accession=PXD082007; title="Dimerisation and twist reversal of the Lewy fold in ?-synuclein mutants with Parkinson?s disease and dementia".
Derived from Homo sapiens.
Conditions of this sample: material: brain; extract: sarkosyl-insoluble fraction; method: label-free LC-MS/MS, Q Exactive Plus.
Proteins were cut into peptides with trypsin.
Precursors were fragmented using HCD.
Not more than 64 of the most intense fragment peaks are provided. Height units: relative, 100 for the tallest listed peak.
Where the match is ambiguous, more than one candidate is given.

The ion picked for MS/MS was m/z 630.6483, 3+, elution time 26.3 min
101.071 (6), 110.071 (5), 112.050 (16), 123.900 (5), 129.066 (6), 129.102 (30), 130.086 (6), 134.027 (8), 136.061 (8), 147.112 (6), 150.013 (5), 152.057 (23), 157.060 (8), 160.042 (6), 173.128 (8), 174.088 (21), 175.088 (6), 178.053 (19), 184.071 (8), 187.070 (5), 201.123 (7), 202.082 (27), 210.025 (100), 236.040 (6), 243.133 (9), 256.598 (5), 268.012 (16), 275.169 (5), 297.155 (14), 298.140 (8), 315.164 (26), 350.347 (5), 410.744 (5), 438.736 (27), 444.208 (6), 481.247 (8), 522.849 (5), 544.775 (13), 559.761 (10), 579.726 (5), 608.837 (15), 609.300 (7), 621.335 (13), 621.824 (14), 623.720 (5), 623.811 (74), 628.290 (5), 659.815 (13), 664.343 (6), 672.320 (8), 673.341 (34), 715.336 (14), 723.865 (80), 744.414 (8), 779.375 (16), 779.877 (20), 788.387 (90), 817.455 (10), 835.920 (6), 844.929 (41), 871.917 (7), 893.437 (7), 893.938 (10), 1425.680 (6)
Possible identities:
1) NSLETVGTPDSGRGRSEK: 90%
Modified residues: none
Formula: C75H128N26O31
Error: -0.4 ppm
Share of listed intensity explained: 57%
Labelled peaks: y1 +K = 147.112; y8++ = 438.736; y10++ +PD = 544.775; y12++ +GT = 623.811; y13++ +V = 673.341; y14++ +T = 723.865; y15++ +E = 788.387; y16++ +L = 844.929; b2 +NS = 202.082; b3 +L = 315.164; b4 +E = 444.208; y1-H2O = 129.102; y1-NH3 = 130.086; y13-H2O++ = 664.343; y15-H2O++ = 779.375; y15-NH3++ = 779.877; y16-H2O++ = 835.920; b2-H2O = 184.071; b3-H2O = 297.155; b3-NH3 = 298.140; a2 = 174.088; int. SL-CO = 173.128; int. SL = 201.123; int. LE = 243.133